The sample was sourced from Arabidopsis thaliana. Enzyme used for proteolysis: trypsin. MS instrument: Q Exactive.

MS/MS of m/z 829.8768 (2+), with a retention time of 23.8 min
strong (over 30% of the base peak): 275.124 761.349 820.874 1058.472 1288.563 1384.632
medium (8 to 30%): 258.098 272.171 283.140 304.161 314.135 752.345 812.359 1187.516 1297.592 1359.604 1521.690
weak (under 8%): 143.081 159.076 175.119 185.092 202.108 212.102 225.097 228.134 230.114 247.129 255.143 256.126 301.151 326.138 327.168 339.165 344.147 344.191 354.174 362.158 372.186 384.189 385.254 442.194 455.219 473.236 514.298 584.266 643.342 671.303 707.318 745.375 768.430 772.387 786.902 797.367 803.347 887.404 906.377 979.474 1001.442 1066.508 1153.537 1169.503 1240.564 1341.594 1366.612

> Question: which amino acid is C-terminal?
Arginine, R.

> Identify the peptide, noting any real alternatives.
- HHSGSSSSFQALEER - almost certain

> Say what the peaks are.
175.119: y1, 304.161: y2, 745.375: y6, 979.474: y8, 1066.508: y9, 1153.537: y10, 1240.564: y11, 1297.592: y12, 1384.632: y13, 1521.690: y14, 761.349: y14++, 275.124: b2, 362.158: b3, 1366.612: y13-H2O, 752.345: y14-H2O++, 344.147: b3-H2O, 247.129: a2, 820.874: precursor-H2O++, 225.097: internal HS